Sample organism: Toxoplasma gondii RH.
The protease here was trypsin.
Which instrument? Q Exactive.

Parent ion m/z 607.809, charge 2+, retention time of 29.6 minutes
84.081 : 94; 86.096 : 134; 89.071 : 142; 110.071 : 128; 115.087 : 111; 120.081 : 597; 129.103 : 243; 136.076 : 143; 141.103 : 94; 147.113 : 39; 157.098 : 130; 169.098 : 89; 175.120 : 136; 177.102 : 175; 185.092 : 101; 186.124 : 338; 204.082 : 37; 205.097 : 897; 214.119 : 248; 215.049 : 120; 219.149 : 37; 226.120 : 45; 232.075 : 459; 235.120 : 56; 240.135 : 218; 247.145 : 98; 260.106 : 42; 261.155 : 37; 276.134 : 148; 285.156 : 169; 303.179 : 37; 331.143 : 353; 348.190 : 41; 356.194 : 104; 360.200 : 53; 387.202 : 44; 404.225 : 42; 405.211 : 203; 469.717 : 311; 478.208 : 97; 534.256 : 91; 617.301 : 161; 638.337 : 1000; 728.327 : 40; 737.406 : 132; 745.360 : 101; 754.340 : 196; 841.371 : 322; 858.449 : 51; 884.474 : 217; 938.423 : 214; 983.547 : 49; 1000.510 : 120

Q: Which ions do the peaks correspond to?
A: 110.071 = imm H, 120.081 = imm F, 175.120 = y1, 204.082 = a2, 232.075 = b2, 303.179 = y3, 331.143 = b3, 360.200 = y7-H2O(2+), 387.202 = y4-NH3, 404.225 = y4, 478.208 = b4, 638.337 = y6, 737.406 = y7, 884.474 = y8, 983.547 = y9

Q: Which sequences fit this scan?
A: AC[Carbamidomethyl]VFVPHTAGR
Estimated probability: 99%
Likely co-fragmented peptide: FGAPSGYEGSGGK [z=2] - 147.113 = y1, 205.097 = b2, 261.155 = y3, 276.134 = b3, 348.190 = y4, 405.211 = y5, 534.256 = y6, 754.340 = y8, 841.371 = y9, 938.423 = y10